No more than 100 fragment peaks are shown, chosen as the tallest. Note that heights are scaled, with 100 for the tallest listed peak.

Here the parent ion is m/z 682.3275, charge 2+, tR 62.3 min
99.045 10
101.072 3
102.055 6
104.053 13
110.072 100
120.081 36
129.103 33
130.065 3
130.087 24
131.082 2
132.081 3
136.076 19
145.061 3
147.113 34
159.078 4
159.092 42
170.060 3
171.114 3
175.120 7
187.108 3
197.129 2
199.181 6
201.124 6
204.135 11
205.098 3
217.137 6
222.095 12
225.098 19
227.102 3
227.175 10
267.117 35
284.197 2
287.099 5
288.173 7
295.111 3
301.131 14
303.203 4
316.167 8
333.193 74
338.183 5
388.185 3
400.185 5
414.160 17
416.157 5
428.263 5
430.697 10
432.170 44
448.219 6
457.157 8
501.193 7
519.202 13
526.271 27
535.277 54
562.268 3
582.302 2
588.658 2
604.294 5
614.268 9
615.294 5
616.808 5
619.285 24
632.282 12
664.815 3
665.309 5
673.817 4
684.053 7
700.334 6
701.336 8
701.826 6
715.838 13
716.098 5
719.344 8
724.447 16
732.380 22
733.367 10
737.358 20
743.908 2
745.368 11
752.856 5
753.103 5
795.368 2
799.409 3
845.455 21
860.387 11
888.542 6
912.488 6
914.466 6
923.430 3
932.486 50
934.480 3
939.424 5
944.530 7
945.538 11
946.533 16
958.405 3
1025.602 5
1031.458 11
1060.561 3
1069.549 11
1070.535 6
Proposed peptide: MYHSLLGNDWK
Match confidence: 0.99
Error: +1.0 ppm; Source protein: Transcription termination factor 1 (TTF1, Q15361); Protein's organism: Homo sapiens; Precursor neutral mass: 1362.640 Da; Order not shown by the fragments: none
Fragment ions: 104.053: imm. M; 110.072: imm. H; 129.103: y1-H2O+; 130.087: y1-NH3+; 136.076: imm. Y; 147.113: y1+; 159.092: imm. W; 171.114: int(LG); 199.181: int(LL-CO); 201.124: int(SL); 225.098: int(HS); 227.175: int(LL); 267.117: a2+; 284.197: int(LLG); 287.099: int(GND); 295.111: b2+; 301.131: int(YH); 316.167: y2-NH3+; 333.193: y2+; 338.183: int(HSL); 400.185: int(LGND); 414.160: b3-H2O+; 416.157: int(NDW); 432.170: b3+; 448.219: y3+; 501.193: b4-H2O+; 519.202: b4+; 526.271: y9-H2O++; 535.277: y9++; 562.268: y4+; 604.294: a5+; 616.808: y10++; 619.285: y5+; 632.282: b5+; 673.817: precursor-NH3++; 745.368: b6+; 845.455: y7+; 914.466: y8-H2O+; 932.486: y8+; 1031.458: b9+; 1069.549: y9+

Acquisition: Sample species: Homo sapiens. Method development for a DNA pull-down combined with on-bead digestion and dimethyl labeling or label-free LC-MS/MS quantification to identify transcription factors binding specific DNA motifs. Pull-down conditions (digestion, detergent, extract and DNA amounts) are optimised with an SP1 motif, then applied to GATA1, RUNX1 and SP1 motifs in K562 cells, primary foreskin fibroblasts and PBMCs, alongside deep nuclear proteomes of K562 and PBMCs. Experimental condition: treatment: SP1 motif DNA; method: label-free; digestion: trypsin and LysC. Digestion was done with trypsin. The technique used to fragment the peptides was HCD.